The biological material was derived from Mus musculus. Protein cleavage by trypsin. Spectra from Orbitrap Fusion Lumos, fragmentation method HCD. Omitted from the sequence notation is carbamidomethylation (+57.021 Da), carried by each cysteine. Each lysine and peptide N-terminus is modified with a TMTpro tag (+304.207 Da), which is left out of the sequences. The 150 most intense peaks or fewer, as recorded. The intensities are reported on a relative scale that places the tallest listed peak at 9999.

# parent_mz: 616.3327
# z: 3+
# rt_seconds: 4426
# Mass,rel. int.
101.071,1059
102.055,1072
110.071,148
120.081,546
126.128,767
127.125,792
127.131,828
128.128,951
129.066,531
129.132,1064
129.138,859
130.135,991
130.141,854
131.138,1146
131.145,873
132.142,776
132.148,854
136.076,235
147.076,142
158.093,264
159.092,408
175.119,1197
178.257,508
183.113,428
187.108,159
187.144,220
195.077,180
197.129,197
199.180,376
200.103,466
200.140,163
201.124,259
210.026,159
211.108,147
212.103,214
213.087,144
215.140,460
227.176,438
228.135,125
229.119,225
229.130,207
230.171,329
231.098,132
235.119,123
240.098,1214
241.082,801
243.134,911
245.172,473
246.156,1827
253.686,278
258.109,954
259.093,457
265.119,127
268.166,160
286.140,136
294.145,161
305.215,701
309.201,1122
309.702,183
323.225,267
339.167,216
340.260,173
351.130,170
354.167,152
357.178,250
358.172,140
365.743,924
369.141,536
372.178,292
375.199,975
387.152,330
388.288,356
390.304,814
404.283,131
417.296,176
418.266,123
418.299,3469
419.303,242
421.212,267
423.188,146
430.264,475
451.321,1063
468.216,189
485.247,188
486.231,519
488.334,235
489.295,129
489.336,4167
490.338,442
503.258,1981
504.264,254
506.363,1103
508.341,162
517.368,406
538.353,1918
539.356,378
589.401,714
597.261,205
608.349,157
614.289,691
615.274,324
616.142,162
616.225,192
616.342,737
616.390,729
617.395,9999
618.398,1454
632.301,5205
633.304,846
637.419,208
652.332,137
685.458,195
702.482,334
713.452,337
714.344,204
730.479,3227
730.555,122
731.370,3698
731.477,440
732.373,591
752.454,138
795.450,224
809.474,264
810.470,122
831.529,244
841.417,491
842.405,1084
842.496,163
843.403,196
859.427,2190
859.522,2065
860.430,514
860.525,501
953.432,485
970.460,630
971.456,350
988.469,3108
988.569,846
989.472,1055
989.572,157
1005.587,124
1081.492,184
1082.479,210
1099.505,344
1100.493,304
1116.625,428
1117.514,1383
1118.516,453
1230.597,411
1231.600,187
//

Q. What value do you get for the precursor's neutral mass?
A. Mass (neutral) 1845.976 Da, computed as (m/z − 1.00728) × 3.

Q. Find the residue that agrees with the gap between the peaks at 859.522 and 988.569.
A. The gap amounts to 129.047; the matching residue is glutamate (E) at residue mass 129.043.

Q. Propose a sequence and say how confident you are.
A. {"IAQLEEQVEQEAR": "99%"}

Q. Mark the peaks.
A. 175.119 [y1] | 246.156 [y2] | 375.199 [y3] | 503.258 [y4] | 632.301 [y5] | 731.370 [y6] | 859.427 [y7] | 988.469 [y8] | 1117.514 [y9] | 1230.597 [y10] | 418.299 [b1] | 489.336 [b2] | 730.479 [b4] | 859.522 [b5] | 988.569 [b6] | 1116.625 [b7] | 158.093 [y1-NH3] | 229.130 [y2-NH3] | 358.172 [y3-NH3] | 485.247 [y4-H2O] | 486.231 [y4-NH3] | 614.289 [y5-H2O] | 714.344 [y6-NH3] | 841.417 [y7-H2O] | 842.405 [y7-NH3] | 421.212 [y7-H2O^2+] | 970.460 [y8-H2O] | 1099.505 [y9-H2O] | 1100.493 [y9-NH3] | 713.452 [b4-NH3] | 842.496 [b5-NH3] | 390.304 [a1] | 589.401 [a3] | 702.482 [a4] | 831.529 [a5] | 200.103 [AQ internal] | 200.140 [QV-CO internal] | 201.124 [VE-CO internal] | 211.108 [VE-H2O internal] | 215.140 [LE-CO internal] | 228.135 [QV internal] | 229.119 [VE internal] | 231.098 [EE-CO internal] | 240.098 [EQ-H2O internal] | 241.082 [EE-H2O internal] | 243.134 [LE internal] | 258.109 [EQ internal] | 259.093 [EE internal] | 339.167 [EQV-H2O internal] | 354.167 [LEE-H2O internal] | 357.178 [EQV internal] | 369.141 [EEQ-H2O internal] | 372.178 [LEE internal] | 387.152 [EEQ internal] | 101.071 [Imm-Q] | 102.055 [Imm-E] | 305.215 [tag ion] | 126.128 [reporter] | 127.125 [reporter] | 127.131 [reporter] | 128.128 [reporter] | 129.132 [reporter] | 129.138 [reporter] | 130.135 [reporter] | 130.141 [reporter] | 131.138 [reporter] | 131.145 [reporter] | 132.142 [reporter] | 132.148 [reporter] | 419.303 [b1 13C] | 490.338 [b2 13C] | 504.264 [y4 13C] | 633.304 [y5 13C] | 731.477 [b4 13C] | 732.373 [y6 13C] | 843.403 [y7-NH3 13C] | 860.430 [y7 13C] | 860.525 [b5 13C] | 971.456 [y8-H2O 13C] | 989.472 [y8 13C] | 989.572 [b6 13C] | 1118.516 [y9 13C] | 1231.600 [y10 13C]

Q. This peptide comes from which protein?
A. Myosin-11 (Myh11, O08638), residues 1823 to 1835.